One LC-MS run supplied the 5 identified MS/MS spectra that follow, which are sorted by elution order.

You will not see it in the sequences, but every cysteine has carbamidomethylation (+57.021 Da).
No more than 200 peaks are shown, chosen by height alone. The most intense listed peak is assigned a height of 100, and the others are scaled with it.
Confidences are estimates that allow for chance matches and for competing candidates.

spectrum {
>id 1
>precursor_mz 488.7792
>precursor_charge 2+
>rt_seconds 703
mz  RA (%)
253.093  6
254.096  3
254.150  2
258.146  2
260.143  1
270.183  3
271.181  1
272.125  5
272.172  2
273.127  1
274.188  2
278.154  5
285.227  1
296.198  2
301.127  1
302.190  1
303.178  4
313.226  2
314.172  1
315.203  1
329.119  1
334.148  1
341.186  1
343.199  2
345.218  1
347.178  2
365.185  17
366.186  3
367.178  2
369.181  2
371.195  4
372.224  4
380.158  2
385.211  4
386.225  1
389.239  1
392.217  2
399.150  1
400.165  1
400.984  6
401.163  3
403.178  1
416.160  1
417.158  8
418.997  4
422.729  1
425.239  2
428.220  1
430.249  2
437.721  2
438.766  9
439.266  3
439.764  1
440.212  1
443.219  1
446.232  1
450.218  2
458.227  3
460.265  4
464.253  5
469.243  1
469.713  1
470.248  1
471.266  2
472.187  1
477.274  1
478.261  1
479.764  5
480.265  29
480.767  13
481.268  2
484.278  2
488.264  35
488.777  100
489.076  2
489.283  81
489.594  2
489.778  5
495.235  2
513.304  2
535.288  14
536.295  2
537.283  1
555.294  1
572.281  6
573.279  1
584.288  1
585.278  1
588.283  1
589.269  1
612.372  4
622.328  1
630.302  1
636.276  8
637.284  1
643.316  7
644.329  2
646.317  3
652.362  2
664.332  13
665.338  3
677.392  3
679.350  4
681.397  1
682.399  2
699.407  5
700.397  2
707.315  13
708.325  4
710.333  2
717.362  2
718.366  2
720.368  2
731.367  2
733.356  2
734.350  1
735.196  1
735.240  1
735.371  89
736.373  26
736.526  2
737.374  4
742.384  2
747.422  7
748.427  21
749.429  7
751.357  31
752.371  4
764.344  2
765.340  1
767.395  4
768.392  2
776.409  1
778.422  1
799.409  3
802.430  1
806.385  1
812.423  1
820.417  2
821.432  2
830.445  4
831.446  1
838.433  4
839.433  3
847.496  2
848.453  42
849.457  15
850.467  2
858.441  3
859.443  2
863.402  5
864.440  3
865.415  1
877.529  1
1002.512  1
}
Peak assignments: parent^2 (488.777), y7 (735.371), parent^2 13C (489.283), y8 (848.453), parent-NH3^2 (480.265), y7 13C (736.373), y3 (365.185), y8 13C (849.457), y5 (535.288), y6 (664.332), parent-NH3^2 13C (480.767), y2 (278.154), y4 (464.253), b7 (699.407), int AEA (272.125), b8 (830.445), int AEAV (371.195), y7 13C2 (737.374), b6 (612.372), int IAEA (385.211), y6 13C (665.338), y3 13C (366.186), y6-H2O (646.317), b5 (513.304), y7-H2O (717.362), y5 13C (536.295), b3-NH3 (296.198), int AVS (258.146), y7-H2O 13C (718.366), b4-NH3 (425.239), y8 13C2 (850.467), parent-NH3^2 13C2 (481.268), b3 (313.226), y3-H2O (347.178), int IAE (314.172), b8 13C (831.446), a3 (285.227), int AEA 13C (273.127), b7-H2O (681.397), b8-H2O (812.423), y2-H2O (260.143)
Leading candidate: KIAEAVSMK
Est. probability: 99%
Modified residues: none | Calculated monoisotopic mass: 975.5423 Da

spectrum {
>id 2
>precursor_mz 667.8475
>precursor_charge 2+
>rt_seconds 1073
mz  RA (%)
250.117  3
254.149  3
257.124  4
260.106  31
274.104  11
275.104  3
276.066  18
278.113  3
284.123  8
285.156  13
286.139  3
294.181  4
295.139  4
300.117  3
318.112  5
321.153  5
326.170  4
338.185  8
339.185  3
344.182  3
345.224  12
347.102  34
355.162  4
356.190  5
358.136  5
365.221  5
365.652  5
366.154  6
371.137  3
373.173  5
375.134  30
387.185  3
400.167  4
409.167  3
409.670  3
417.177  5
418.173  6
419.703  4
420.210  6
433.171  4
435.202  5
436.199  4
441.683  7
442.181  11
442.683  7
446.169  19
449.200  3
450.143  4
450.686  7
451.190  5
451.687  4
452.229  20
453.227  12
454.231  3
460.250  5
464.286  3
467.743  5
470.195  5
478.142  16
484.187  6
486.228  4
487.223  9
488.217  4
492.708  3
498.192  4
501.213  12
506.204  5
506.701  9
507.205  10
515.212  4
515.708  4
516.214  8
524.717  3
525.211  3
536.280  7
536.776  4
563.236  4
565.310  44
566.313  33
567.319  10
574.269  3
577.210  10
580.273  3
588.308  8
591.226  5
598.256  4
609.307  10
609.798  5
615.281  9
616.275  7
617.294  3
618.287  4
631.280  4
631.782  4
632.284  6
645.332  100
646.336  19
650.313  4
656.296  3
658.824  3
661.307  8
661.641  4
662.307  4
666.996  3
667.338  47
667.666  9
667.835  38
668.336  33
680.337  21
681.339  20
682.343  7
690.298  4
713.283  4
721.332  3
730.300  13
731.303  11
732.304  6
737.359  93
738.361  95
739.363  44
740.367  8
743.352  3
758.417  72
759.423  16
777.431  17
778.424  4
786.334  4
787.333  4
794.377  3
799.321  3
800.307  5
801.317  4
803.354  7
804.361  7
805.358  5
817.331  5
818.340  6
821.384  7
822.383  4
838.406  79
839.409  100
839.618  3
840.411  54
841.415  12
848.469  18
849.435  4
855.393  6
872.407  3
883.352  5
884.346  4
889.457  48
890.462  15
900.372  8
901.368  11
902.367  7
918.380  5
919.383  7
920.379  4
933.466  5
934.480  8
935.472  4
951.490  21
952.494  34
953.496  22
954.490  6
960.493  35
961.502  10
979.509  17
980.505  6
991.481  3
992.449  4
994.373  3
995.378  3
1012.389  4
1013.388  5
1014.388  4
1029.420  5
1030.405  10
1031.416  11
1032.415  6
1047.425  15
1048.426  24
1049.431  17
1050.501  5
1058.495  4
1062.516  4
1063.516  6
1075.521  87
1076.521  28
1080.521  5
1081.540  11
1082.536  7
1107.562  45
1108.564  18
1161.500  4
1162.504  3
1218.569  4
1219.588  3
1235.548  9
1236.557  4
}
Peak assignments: y11 (1107.562), y8 (848.469), y11 13C (1108.564), y9 (979.509), y7 (777.431), b3 (285.156), b7 (615.281), b4-H2O (338.185), y9 13C (980.505), y12-NH3^2 (609.798), y3 (365.221), b4 (356.190), b7-NH3 (598.256), y2 (294.181), y4 (464.286), b8 (743.352)
Leading candidate: VQGAMAGQQVAFK
Est. probability: 90%
Modified residues: none | Calculated monoisotopic mass: 1333.6813 Da
Looks chimeric with: DEKNQDSTELTGDINYR [z=3] - b3 (373.173), y3 (452.229), y4 (565.310), y5 (680.337), b6 (730.300), y6 (737.359), b7 (817.331), y7 (838.406), b8 (918.380), y8 (951.490), b9 (1047.425)

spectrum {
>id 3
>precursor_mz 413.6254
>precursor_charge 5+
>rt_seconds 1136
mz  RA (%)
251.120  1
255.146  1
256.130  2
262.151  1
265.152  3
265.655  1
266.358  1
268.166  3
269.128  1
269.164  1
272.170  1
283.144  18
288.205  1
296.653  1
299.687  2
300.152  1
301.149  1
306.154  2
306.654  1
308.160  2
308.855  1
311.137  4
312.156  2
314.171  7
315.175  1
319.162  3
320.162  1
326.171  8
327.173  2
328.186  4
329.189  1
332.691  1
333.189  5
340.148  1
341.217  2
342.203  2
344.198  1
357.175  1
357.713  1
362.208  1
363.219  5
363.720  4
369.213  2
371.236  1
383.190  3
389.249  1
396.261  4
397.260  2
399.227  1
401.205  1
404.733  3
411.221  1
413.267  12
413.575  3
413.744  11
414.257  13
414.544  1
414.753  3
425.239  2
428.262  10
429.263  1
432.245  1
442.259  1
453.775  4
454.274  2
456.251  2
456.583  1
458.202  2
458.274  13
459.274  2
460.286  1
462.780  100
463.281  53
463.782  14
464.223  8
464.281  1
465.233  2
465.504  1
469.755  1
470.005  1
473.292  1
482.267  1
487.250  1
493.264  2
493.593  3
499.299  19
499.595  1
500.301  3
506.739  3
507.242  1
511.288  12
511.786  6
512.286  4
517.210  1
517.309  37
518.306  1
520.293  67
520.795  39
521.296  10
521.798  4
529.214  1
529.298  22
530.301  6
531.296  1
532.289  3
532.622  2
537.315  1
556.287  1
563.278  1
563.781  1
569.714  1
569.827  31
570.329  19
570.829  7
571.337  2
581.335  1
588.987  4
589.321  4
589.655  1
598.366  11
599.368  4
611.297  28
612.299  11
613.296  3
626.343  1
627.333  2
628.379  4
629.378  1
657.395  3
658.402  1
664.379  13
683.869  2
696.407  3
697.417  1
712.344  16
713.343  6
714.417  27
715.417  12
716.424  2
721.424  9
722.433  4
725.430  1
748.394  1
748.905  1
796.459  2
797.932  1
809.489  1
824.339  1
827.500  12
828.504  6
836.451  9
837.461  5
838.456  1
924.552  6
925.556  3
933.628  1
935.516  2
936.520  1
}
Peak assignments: y17^3 13C (589.321), y17^3 (588.987), y10^2 (506.739), y15^3 (532.289), y13^2 (683.869), y12^2 (627.333), y13^3 (456.251), y15^3 13C (532.622), y11^2 (563.278), y14^2 (748.394), y10^2 13C (507.242), y13^3 13C (456.583), y17^3 13C2 (589.655), b4 (357.175), b3 (300.152), b10-NH3^2 (518.306), y11^2 13C (563.781), y6^2 (296.653), y15^2 (797.932)
Leading candidate: IGEGLVELKLPHGEHGGHGK
Est. probability: 90%
Modified residues: none | Calculated monoisotopic mass: 2063.0912 Da
Looks chimeric with: VVDPLGKPLDGK [z=3] - b3 (314.171), y3 (319.162), b4 (411.221), y4 (432.245), y5 (529.298), y6 (657.395), y7 (714.417), y8 (827.500), y9 (924.552)

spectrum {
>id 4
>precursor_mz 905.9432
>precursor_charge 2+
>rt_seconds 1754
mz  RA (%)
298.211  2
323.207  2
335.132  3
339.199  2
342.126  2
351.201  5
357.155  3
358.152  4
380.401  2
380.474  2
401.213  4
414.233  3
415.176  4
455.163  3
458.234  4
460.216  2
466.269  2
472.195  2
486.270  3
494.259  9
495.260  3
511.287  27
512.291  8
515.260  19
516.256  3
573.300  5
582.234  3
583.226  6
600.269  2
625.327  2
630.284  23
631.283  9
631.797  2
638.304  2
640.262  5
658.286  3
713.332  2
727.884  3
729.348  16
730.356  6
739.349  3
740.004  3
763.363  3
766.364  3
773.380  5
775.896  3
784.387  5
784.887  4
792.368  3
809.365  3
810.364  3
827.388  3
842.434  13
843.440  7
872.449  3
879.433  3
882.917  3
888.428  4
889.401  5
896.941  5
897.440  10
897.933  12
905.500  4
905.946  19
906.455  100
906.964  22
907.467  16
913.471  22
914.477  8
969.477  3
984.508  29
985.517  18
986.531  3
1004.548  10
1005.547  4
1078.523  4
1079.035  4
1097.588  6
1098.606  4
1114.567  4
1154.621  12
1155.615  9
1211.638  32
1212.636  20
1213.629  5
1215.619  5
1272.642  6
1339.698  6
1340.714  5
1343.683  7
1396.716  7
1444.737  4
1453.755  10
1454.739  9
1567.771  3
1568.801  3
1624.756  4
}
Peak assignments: y13 (1211.638), y10 (984.508), y6 (630.284), y9 (913.471), y13 13C (1212.636), y5 (515.260), parent^2 (905.946), y10 13C (985.517), y7 (729.348), y8 (842.434), y12 (1154.621), parent-NH3^2 (897.440), y16 (1453.755), y12 13C (1155.615), y6 13C (631.283), y9 13C (914.477), y15 (1396.716), y8 13C (843.440), y7 13C (730.356), y11 (1097.588), y14 (1339.698), b6-NH3 (583.226), parent-H2O^2 (896.941), y17^2 (784.387), y13 13C2 (1213.629), y3 (401.213), y17^2 13C (784.887), b4 (415.176), y4 (458.234), b3 (358.152), b9-H2O (809.365), b9 (827.388), y17 (1567.771), y17-NH3^2 (775.896), b5-NH3 (455.163), b9-H2O 13C (810.364), b6-H2O (582.234), b5 (472.195)
Leading candidate: GWNGGQGGLAALVDGGPER
Est. probability: 99%
Modified residues: none | Calculated monoisotopic mass: 1809.8758 Da

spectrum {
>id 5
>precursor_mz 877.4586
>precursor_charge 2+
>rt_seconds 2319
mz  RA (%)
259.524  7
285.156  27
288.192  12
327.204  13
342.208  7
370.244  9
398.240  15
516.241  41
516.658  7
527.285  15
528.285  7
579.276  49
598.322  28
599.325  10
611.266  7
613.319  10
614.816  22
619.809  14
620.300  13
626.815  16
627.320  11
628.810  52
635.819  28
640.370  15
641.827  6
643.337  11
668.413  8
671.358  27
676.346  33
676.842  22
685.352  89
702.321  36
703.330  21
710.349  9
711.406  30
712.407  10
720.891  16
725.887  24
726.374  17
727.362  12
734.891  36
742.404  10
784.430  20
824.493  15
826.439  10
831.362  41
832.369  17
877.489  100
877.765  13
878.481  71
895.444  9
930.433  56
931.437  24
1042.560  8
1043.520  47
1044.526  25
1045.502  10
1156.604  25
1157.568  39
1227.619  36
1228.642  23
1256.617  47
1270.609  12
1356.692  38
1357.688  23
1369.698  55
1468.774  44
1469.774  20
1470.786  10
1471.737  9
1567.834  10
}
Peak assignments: y7 (930.433), y8 (1043.520), y4 (516.241), y6 (831.362), y11 (1356.692), y5 (702.321), b8 (711.406), b7 (598.322), b4 (285.156), y9 (1156.604), y8 13C (1044.526), y7 13C (931.437), y11 13C (1357.688), y5 13C (703.330), y12-H2O^2 (726.374), y6 13C (832.369), b6 (527.285), b9 (824.493), b5 (398.240), int AAAL (327.204), b7 13C (599.325), b8 13C (712.407), a5 (370.244), int LVEW (528.285)
Leading candidate: AAAALEALLVEWPEDR
Est. probability: 99%
Modified residues: none | Calculated monoisotopic mass: 1752.9046 Da

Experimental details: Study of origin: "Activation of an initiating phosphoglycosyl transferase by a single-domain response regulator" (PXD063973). Organism: Myxococcus xanthus DK 1622. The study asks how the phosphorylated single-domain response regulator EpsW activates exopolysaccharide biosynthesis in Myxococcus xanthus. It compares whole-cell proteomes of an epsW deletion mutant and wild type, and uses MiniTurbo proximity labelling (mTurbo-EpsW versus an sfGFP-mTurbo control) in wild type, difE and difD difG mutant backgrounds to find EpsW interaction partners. The enzyme used for digestion was trypsin. Spectra were recorded on Orbitrap Exploris 480 using HCD fragmentation.